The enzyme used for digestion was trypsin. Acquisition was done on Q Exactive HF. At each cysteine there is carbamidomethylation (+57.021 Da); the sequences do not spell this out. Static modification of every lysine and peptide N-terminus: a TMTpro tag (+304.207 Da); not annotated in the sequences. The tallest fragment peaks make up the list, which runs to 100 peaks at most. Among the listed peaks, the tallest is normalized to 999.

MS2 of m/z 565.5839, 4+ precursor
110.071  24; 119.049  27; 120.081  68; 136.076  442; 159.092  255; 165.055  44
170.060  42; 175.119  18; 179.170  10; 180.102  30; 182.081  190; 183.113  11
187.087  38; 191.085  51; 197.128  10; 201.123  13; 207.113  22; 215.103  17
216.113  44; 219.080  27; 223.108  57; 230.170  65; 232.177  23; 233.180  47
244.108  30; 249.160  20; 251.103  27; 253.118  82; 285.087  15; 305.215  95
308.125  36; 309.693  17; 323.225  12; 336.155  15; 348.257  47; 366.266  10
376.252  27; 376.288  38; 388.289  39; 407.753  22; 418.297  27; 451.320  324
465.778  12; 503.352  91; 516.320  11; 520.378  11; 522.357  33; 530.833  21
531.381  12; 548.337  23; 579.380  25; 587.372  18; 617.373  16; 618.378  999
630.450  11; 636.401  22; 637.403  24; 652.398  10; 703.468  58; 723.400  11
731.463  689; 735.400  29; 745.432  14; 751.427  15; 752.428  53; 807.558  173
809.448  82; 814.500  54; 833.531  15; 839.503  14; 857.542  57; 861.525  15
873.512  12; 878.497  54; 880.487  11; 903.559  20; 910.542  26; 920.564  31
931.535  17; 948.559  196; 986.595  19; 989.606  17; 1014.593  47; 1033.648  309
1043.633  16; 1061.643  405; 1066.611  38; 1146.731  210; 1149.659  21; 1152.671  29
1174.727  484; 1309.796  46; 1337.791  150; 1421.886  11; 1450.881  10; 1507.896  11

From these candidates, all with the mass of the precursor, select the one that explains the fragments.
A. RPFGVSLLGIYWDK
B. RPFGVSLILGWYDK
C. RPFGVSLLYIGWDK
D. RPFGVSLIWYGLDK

Answer: C
The counts of b and y ions that match are 7 for A, 5 for B, 10 for C and 5 for D.

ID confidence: 0.99
Peak labels: 120.081 (F immonium), 136.076 (Y immonium), 159.092 (W immonium), 305.215 (cleaved tag), 451.320 (y1), 465.778 (b6-H2O++), 548.337 (y2-H2O), 735.400 (y3-NH3), 745.432 (b4-NH3), 752.428 (y3), 809.448 (y4), 833.531 (a5), 861.525 (b5), 920.564 (a6), 931.535 (b6-NH3), 948.559 (b6), 1033.648 (a7), 1043.633 (b7-H2O), 1061.643 (b7), 1146.731 (a8), 1174.727 (b8), 1309.796 (a9), 1337.791 (b9), 1450.881 (b10), 1507.896 (b11)